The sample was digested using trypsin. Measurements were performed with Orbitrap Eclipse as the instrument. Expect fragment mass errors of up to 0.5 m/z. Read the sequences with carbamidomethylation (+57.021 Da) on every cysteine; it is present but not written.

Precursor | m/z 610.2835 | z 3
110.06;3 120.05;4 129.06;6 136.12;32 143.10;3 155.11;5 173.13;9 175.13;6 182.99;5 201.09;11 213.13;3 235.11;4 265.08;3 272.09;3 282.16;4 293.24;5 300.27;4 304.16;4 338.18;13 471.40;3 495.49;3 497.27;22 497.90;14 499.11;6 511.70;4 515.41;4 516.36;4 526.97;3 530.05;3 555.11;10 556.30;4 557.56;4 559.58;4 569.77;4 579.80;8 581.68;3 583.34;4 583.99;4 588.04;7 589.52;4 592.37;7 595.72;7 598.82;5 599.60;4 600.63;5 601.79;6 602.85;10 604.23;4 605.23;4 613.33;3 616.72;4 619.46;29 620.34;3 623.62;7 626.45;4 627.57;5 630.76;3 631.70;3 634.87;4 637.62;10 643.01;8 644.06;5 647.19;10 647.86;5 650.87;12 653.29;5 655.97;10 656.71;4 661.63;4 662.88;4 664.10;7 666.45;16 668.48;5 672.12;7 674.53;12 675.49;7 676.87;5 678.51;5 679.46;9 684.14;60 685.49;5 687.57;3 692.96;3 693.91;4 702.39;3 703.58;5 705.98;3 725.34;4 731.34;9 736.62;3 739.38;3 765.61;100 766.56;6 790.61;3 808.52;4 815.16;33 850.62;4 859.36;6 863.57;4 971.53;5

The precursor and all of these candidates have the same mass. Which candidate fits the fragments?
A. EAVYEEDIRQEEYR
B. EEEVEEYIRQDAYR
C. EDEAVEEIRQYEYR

EAVYEEDIRQEEYR, candidate A.

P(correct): 99%
Peak annotations: Imm-Y at 136.12, a2 at 173.13, y1 at 175.13, b2 at 201.09, b3 at 300.27, y2 at 338.18, y7^2 at 497.27, y8^2 at 555.11, b5 at 592.37, y9^2 at 619.46, y10^2 at 684.14, y11^2 at 765.61, y12^2 at 815.16